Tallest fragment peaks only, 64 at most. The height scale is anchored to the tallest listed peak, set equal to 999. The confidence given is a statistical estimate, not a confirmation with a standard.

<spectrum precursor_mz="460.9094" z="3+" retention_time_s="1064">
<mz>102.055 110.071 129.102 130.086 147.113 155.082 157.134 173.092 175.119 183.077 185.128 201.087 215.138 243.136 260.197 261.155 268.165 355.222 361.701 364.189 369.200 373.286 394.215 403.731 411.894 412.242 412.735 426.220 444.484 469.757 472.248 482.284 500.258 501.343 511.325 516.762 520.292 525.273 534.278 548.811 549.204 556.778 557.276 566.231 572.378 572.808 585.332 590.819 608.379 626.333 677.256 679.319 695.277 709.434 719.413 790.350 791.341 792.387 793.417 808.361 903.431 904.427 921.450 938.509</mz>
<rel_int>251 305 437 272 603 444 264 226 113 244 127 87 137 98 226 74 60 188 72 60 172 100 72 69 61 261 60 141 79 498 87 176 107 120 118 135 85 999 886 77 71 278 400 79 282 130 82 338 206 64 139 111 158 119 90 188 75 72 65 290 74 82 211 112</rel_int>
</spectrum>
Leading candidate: EALEDNHAQLLK (99%)
Molecular formula: C59H97N17O21
Error: +1.4 ppm
Share of listed intensity explained: 61%
Bond coverage: 11 of 11
Source protein: Uncharacterized protein (Amuc_1485, B2UL34)
Protein's organism: Akkermansia muciniphila
Measured neutral mass: 1379.706 Da
Assignments: a(1) at 102.055; imm. H at 110.071; y(1)-H2O at 129.102; y(1)-NH3 at 130.086; y(1) at 147.113; internal AL-CO at 157.134; a(2) at 173.092; b(2)-H2O at 183.077; internal AL at 185.128; b(2) at 201.087; internal LE-CO at 215.138; internal LE at 243.136; y(2) at 260.197; y(6)++ at 355.222; y(3) at 373.286; y(10)+++ at 394.215; y(7)-NH3++ at 403.731; y(7)++ at 412.242; y(8)++ at 469.757; y(4) at 501.343; y(9)-H2O++ at 525.273; y(9)++ at 534.278; y(5) at 572.378; y(10)++ at 590.819; y(11)++ at 626.333; y(6) at 709.434; b(7)-H2O at 791.341; y(8) at 938.509
Likely co-fragmented peptide: RVSELHEFNPM(+15.99)LGHR, 4+, precursor 460.23. Ions: y(1) at 175.119; y(3) at 369.200; b(4) at 472.248; y(4) at 482.284; b(5) at 585.332

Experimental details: Sample: Akkermansia muciniphila ATCC BAA-835. Recorded for this sample: strain: MucT (ATCC BAA-835); material: cells; medium: basal medium; treatment: vehicle control; time: 12 h. Proteins were subjected to digestion with trypsin. The peptide ions were fragmented by HCD; the mass spectrometer was Orbitrap Exploris 480.